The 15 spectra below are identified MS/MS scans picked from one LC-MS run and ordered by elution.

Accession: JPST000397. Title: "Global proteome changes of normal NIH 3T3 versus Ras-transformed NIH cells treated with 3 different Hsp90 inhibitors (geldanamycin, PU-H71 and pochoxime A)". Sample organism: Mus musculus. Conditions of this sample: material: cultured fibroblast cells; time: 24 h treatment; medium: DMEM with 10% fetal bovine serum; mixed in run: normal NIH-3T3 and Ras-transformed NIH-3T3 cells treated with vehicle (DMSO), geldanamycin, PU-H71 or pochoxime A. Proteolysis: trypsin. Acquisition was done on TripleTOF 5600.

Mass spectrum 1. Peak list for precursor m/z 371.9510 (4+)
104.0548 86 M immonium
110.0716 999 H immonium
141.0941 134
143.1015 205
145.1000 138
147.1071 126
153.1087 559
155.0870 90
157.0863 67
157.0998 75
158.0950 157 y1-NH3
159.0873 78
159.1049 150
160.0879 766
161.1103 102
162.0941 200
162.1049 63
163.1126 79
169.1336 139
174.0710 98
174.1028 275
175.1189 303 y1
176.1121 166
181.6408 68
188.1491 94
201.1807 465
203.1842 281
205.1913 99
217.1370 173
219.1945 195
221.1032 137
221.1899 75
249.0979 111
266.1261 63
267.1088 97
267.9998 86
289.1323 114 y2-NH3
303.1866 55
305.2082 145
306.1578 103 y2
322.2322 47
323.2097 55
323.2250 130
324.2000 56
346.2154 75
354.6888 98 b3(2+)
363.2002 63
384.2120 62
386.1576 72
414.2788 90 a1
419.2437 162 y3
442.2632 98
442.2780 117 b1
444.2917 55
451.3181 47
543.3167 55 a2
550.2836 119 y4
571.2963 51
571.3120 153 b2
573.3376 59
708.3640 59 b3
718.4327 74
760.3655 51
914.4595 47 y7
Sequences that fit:
* [iTRAQ8plex]-HEHQVMLMR | near certain
Monoisotopic mass: 1483.7695 Da | Backbone bonds with an ion: 7 of 8 | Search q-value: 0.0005 | Precursor neutral mass: 1483.775 Da

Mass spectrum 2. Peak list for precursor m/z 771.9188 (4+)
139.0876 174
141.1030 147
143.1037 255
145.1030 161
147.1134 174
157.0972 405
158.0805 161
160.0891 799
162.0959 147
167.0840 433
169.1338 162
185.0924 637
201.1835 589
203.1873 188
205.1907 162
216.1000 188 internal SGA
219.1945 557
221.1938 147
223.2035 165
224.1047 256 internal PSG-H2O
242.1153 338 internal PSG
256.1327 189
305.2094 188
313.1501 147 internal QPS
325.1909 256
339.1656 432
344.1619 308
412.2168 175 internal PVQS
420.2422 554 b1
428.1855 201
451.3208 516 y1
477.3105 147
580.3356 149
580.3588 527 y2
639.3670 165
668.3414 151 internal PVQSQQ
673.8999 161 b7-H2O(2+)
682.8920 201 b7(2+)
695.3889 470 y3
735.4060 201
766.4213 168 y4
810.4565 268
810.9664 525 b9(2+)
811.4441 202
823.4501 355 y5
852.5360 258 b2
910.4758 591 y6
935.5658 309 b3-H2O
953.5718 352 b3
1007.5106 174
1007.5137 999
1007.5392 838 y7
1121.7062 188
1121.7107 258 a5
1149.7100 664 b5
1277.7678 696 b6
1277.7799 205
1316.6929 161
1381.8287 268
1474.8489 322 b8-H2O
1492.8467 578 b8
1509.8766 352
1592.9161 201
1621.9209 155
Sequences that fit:
* [iTRAQ8plex]-DK[iTRAQ8plex]TPVQSQQPSATTPSGADEK[iTRAQ8plex] | near certain
Monoisotopic mass: 3083.6503 Da | Backbone bonds with an ion: 15 of 20 | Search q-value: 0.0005 | Precursor neutral mass: 3083.646 Da

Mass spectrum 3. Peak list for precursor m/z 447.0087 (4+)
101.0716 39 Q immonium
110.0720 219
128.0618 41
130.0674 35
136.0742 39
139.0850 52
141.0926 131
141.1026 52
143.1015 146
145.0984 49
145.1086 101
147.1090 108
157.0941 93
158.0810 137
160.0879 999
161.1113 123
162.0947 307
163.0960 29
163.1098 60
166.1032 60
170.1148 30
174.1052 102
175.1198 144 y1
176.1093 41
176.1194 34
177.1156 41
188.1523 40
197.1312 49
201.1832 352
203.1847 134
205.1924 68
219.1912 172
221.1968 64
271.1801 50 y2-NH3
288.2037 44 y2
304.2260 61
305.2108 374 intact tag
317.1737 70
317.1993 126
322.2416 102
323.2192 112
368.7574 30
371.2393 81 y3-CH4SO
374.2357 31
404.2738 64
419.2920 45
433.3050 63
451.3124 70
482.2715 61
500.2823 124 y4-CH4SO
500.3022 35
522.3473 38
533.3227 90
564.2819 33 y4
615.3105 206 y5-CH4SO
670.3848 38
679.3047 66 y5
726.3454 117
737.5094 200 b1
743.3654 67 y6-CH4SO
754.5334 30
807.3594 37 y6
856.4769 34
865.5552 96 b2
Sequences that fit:
* [iTRAQ8plex]-K[iTRAQ8plex]QLQDEM[Oxidation]LR | very likely
Monoisotopic mass: 1784.0076 Da | Backbone bonds with an ion: 7 of 8 | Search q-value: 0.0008 | Precursor neutral mass: 1784.006 Da

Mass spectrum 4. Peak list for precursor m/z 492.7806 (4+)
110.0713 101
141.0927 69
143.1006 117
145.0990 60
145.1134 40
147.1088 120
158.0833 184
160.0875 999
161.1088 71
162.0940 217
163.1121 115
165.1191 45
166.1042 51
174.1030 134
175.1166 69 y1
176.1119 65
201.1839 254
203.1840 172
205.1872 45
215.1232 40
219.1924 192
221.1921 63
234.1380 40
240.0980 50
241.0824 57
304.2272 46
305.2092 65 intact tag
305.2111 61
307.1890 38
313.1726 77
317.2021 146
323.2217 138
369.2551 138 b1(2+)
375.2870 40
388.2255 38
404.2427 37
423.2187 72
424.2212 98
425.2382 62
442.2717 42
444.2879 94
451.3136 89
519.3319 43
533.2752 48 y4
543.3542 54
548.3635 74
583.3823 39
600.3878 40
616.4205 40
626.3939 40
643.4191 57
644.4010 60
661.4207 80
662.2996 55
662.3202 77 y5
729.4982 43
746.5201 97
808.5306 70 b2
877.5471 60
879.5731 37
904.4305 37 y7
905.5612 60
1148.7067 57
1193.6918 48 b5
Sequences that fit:
* [iTRAQ8plex]-K[iTRAQ8plex]AQQELEEQTR | very likely
Monoisotopic mass: 1967.0897 Da | Backbone bonds with an ion: 7 of 10 | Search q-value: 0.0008 | Precursor neutral mass: 1967.093 Da

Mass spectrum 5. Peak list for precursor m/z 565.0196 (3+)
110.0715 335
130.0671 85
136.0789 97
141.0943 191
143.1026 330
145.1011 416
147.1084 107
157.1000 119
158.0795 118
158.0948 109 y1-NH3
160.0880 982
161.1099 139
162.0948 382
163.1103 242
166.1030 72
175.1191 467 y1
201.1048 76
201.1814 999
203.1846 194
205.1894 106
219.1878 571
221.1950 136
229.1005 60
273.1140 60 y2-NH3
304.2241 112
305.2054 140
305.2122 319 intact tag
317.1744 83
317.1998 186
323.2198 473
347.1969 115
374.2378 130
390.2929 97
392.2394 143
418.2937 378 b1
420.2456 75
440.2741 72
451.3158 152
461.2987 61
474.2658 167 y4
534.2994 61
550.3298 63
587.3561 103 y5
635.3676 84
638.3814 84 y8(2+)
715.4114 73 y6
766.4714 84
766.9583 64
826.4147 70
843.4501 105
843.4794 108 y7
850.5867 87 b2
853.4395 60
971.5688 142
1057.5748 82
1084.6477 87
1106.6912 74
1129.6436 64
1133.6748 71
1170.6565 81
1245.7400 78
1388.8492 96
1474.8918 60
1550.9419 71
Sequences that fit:
* [iTRAQ8plex]-IK[iTRAQ8plex]QQIALDR | very likely
Monoisotopic mass: 1692.0508 Da | Backbone bonds with an ion: 6 of 8 | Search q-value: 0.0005 | Precursor neutral mass: 1692.037 Da

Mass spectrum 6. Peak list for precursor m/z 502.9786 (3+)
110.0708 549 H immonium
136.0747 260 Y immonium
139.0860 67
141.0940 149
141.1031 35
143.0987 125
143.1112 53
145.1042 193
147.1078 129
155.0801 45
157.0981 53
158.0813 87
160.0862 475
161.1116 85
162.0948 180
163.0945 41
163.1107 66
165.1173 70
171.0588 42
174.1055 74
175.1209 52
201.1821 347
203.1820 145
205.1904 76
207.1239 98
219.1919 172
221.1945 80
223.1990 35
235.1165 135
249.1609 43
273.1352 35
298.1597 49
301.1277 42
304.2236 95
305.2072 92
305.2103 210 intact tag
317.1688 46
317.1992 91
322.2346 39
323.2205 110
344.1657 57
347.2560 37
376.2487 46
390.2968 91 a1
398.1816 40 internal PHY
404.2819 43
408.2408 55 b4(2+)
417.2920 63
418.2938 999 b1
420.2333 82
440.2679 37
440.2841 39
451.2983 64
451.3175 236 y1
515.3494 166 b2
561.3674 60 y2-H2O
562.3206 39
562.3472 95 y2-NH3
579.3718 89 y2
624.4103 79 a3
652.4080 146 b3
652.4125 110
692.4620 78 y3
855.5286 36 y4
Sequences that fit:
* [iTRAQ8plex]-LPHYLQK[iTRAQ8plex] | near certain
Monoisotopic mass: 1505.9180 Da | Backbone bonds with an ion: 6 of 6 | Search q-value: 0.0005 | Precursor neutral mass: 1505.914 Da

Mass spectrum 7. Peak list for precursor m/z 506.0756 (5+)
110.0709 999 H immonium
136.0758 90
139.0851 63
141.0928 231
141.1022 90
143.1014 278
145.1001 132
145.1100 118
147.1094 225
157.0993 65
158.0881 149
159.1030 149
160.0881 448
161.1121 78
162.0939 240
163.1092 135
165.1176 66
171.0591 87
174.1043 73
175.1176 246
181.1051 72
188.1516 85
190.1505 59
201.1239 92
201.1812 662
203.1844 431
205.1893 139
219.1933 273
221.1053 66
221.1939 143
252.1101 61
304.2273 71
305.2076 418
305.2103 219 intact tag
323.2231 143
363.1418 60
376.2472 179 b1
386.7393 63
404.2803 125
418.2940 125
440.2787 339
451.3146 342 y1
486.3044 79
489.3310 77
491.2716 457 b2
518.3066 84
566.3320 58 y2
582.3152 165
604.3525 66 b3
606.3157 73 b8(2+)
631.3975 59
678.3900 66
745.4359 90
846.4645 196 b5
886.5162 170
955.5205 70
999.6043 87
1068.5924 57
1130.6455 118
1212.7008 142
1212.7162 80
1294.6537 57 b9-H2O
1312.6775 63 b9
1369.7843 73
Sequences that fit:
* [iTRAQ8plex]-ADLQNHLDTAQHALQDK[iTRAQ8plex] | very likely
Monoisotopic mass: 2525.3448 Da | Backbone bonds with an ion: 8 of 16 | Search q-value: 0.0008 | Precursor neutral mass: 2525.342 Da

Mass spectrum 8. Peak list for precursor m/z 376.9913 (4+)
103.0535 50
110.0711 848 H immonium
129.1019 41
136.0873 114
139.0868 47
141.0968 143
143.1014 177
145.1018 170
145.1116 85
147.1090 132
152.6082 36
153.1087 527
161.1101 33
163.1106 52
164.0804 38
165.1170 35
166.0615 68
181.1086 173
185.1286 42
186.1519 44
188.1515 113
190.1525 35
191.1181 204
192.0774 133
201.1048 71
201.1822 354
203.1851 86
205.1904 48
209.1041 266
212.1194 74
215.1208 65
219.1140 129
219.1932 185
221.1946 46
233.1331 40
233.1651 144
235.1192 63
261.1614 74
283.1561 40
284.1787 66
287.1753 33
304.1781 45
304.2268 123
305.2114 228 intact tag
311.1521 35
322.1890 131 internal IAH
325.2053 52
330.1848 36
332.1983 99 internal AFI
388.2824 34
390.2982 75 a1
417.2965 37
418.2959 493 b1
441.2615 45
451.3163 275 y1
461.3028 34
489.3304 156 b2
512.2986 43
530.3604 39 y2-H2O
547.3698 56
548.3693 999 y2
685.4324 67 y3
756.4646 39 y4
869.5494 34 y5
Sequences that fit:
* [iTRAQ8plex]-LAFIAHPK[iTRAQ8plex] | near certain
Monoisotopic mass: 1503.9387 Da | Backbone bonds with an ion: 7 of 7 | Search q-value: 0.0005 | Precursor neutral mass: 1503.936 Da

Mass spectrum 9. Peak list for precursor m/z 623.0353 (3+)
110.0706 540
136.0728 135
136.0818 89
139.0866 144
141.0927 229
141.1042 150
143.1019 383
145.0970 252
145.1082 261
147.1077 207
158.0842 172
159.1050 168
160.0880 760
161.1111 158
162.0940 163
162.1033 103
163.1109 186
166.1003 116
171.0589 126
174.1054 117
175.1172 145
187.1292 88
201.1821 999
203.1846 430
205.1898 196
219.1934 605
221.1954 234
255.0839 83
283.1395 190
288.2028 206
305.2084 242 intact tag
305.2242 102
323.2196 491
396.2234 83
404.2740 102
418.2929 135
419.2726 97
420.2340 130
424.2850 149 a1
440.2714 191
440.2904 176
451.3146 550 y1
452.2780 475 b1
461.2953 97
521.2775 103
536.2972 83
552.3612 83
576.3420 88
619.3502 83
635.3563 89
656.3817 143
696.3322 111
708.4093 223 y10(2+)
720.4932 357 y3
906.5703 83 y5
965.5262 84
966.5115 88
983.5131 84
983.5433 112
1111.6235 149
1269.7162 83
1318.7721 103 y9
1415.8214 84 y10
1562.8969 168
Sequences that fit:
* [iTRAQ8plex]-FPGQLNADLRK[iTRAQ8plex] | near certain
Monoisotopic mass: 1866.0937 Da | Backbone bonds with an ion: 5 of 10 | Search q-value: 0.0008 | Precursor neutral mass: 1866.084 Da

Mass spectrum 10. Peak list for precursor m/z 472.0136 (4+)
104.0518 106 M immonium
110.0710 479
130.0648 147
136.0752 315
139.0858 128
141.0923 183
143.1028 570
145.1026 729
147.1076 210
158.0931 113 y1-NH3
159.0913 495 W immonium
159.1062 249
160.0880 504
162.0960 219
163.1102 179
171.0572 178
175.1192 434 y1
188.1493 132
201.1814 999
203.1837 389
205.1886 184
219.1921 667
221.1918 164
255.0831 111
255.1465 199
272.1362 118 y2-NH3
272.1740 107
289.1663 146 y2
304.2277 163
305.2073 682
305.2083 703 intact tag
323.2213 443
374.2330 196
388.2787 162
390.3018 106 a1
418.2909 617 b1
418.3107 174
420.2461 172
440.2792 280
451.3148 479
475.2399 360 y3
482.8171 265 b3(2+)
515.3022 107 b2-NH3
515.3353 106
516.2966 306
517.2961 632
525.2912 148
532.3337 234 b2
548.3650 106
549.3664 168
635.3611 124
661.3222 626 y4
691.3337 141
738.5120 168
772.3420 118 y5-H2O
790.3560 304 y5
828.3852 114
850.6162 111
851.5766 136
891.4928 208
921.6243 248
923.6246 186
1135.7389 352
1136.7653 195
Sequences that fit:
* [iTRAQ8plex]-INK[iTRAQ8plex]MEWWNR | near certain
Monoisotopic mass: 1884.0290 Da | Backbone bonds with an ion: 8 of 8 | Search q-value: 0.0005 | Precursor neutral mass: 1884.025 Da

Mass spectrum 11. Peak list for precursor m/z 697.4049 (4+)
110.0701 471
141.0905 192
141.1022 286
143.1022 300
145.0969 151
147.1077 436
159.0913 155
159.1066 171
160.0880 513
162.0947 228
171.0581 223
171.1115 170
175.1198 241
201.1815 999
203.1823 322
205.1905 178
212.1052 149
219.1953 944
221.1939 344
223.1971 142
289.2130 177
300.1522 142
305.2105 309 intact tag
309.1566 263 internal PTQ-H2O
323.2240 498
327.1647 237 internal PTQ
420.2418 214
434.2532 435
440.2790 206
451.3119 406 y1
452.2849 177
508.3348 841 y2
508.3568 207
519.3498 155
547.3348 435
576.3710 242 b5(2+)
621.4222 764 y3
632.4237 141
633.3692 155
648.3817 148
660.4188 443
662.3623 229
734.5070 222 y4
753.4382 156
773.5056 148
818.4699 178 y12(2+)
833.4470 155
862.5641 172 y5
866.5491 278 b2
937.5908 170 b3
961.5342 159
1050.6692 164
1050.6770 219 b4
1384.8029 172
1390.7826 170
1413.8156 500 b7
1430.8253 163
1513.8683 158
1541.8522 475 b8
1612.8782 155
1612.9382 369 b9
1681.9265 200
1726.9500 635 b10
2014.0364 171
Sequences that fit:
* [iTRAQ8plex]-K[iTRAQ8plex]EALTFDQANPTQILGK[iTRAQ8plex] | near certain
Monoisotopic mass: 2785.6106 Da | Backbone bonds with an ion: 13 of 16 | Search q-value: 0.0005 | Precursor neutral mass: 2785.590 Da

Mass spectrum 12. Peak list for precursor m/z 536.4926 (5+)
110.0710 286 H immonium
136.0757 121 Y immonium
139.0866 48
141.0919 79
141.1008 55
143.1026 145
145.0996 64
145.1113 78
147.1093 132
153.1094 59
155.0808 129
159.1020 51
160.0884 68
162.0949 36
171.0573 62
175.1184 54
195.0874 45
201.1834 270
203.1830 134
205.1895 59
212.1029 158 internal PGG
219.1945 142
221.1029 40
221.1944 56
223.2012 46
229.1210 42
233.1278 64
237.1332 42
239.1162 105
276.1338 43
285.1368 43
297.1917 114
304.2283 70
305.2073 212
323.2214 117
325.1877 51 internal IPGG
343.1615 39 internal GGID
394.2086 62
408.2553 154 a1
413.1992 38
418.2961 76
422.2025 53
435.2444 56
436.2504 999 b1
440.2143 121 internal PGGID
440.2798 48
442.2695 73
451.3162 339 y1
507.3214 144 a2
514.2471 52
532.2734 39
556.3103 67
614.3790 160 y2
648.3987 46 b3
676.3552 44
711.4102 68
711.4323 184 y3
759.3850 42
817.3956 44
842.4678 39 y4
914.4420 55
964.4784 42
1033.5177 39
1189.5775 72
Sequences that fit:
* [iTRAQ8plex]-MVIPGGIDVHTHFQMPYK[iTRAQ8plex] | very likely
Monoisotopic mass: 2677.4334 Da | Backbone bonds with an ion: 6 of 17 | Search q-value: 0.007 | Precursor neutral mass: 2677.427 Da

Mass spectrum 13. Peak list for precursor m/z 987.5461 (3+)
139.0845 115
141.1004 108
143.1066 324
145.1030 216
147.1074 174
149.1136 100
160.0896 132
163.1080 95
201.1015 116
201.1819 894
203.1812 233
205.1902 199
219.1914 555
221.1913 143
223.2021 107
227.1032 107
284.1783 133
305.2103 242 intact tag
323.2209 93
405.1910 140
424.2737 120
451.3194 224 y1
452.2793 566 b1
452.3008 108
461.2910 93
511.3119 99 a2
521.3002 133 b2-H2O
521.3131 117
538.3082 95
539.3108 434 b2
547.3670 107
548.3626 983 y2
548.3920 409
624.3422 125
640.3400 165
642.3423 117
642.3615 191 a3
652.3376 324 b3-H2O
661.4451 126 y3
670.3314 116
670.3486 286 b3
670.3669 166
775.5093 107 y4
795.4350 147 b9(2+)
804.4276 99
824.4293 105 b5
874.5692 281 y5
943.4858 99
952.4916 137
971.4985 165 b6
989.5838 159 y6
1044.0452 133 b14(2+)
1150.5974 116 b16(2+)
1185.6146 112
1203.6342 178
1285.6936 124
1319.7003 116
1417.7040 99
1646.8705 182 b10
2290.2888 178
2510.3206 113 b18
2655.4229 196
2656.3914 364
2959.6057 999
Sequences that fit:
* [iTRAQ8plex]-FSMPGFK[iTRAQ8plex]GEGPEVDVNLPK[iTRAQ8plex] | near certain
Monoisotopic mass: 2959.6245 Da | Backbone bonds with an ion: 13 of 18 | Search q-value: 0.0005 | Precursor neutral mass: 2959.616 Da

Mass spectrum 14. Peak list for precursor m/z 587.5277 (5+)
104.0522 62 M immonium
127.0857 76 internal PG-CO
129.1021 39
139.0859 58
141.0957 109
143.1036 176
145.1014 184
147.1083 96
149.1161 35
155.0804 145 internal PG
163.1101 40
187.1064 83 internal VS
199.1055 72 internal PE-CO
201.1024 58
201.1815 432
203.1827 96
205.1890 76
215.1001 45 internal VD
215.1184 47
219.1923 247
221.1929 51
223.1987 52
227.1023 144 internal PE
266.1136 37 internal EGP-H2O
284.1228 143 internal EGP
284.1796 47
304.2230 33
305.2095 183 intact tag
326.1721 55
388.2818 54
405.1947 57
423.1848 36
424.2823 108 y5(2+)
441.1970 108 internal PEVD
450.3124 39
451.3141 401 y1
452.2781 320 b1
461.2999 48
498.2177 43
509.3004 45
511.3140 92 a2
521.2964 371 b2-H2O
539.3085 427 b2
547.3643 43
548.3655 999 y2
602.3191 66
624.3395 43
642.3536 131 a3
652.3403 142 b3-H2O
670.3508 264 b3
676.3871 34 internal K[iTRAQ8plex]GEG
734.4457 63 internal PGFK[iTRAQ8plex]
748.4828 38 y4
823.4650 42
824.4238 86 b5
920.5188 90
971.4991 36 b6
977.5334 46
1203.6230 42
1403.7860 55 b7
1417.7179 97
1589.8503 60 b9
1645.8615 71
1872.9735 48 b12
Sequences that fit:
* [iTRAQ8plex]-FSMPGFK[iTRAQ8plex]GEGPEVDVSLPK[iTRAQ8plex] | near certain
Monoisotopic mass: 2932.6136 Da | Backbone bonds with an ion: 12 of 18 | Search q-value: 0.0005 | Precursor neutral mass: 2932.602 Da

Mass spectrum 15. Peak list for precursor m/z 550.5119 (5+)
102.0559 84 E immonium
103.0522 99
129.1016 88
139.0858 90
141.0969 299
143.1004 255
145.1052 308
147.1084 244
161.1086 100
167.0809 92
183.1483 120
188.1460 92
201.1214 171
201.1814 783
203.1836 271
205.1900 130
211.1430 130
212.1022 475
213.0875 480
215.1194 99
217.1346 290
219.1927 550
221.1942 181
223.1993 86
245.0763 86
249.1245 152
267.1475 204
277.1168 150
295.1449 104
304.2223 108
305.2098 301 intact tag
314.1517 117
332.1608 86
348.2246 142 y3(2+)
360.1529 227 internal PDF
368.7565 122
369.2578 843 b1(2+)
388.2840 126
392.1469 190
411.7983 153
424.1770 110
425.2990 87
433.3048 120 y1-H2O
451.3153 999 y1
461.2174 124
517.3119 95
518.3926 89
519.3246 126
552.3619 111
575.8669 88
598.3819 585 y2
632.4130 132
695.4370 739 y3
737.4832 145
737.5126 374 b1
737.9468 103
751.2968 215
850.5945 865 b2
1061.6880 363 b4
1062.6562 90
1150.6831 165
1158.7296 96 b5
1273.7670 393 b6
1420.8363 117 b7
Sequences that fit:
* [iTRAQ8plex]-K[iTRAQ8plex]IPNPDFFEDLEPFK[iTRAQ8plex] | near certain
Monoisotopic mass: 2747.5302 Da | Backbone bonds with an ion: 9 of 14 | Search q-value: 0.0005 | Precursor neutral mass: 2747.523 Da